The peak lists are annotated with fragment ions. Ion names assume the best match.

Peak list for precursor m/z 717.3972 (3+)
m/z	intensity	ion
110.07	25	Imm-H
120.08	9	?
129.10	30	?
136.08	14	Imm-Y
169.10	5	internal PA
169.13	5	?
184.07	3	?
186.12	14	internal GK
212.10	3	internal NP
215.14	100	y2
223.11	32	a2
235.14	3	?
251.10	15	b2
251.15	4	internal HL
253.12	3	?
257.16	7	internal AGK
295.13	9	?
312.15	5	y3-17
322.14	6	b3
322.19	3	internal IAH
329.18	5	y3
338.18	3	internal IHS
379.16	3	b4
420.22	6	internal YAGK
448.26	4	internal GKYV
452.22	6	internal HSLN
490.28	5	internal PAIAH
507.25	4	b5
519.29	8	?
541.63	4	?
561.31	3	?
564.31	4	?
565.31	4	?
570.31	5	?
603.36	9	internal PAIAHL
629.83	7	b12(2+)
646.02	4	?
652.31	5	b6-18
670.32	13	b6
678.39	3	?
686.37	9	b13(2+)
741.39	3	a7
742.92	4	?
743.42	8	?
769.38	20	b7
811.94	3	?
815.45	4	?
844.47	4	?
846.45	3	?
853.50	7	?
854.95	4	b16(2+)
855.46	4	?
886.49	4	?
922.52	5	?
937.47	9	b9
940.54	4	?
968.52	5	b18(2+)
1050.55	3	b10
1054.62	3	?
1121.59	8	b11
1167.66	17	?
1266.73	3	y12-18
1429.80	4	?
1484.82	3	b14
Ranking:
1) SYAGKYVPAIAHLIHSLNPV - very strong
Modifications: none
Calculated mass: 2149.1684 Da
Intensity explained: 68%
Cleavages seen: 15 of 19
Source protein: Probable serine carboxypeptidase CPVL (CPVL, Q9H3G5)
Observed mass: 2149.170 Da
Order not shown by the fragments: S1-Y2, P8-A9, H15-S16, P19-V20

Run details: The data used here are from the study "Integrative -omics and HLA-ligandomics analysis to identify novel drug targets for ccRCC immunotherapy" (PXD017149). Taxonomy: Homo sapiens. HLA class I (W6/32) and class II (Tü39, L243) peptide complexes immunoaffinity purified from tissue; peptides analysed by reversed-phase nanoLC-MS/MS on LTQ Orbitrap, five technical replicates per sample; Proteome Discoverer search, unspecific cleavage, 5% FDR. Sample conditions: material: tumor tissue; clinical group: clear cell renal cell carcinoma; extract: HLA class II peptides (Tü39 and L243 immunoprecipitation). No protease was added before measurement. Instrument: LTQ Orbitrap (fragmentation by HCD).